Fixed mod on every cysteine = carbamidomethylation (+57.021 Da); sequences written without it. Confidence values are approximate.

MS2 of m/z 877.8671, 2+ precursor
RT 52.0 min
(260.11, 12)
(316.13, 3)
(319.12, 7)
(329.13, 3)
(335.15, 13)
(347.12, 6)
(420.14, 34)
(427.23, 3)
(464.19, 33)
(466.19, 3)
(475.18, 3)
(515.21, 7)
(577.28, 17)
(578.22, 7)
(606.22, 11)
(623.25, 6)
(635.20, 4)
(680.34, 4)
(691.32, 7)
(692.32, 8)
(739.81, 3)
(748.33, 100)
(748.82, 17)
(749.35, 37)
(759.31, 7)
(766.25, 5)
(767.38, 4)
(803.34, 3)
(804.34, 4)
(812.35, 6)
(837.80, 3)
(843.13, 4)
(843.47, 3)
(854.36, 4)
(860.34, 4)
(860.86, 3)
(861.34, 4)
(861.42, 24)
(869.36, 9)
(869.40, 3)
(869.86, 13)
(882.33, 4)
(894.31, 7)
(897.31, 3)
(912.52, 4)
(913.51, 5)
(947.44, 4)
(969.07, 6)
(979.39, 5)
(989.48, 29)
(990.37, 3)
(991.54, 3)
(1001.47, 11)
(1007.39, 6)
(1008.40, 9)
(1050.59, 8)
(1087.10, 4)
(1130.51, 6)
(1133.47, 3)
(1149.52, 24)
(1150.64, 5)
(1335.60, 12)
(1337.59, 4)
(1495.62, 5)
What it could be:
#1 MQCWCQLGNIECR (prob. 0.99)
Precursor error: +2.3 ppm | Intensity explained: 63% | Bond coverage: 11 of 12 | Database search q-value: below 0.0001 | Source protein: VWFC domain-containing protein (EDS130_LOCUS12278, A0A814D7C2) | Observed mass: 1753.720 Da | Order not shown by the fragments: C12-R13
Ion assignments:
  335.15 y2 +CR
  464.19 y3 +E
  577.28 y4 +I
  691.32 y5 +N
  748.33 y6 +G
  861.42 y7 +L
  989.48 y8 +Q
  1149.52 y9 +C
  1335.60 y10 +W
  1495.62 y11 +C
  812.35 y12++ +Q
  260.11 b2 +MQ
  420.14 b3 +C
  606.22 b4 +W
  766.25 b5 +C
  894.31 b6 +Q
  1007.39 b7 +L
  739.81 y11-NH3++
  803.34 y12-H2O++
  990.37 b7-NH3
  578.22 a4
  979.39 a7
  869.36 precursor-NH3++
  319.12 int(CW-CO)
  347.12 int(CW)
  635.20 int(QCWC)

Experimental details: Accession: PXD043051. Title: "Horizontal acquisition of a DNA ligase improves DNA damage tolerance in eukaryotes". Taxon: Adineta vaga. Sample details: material: whole animal soluble protein extract. Proteins were cut into peptides with trypsin. Instrument for these spectra: timsTOF Pro.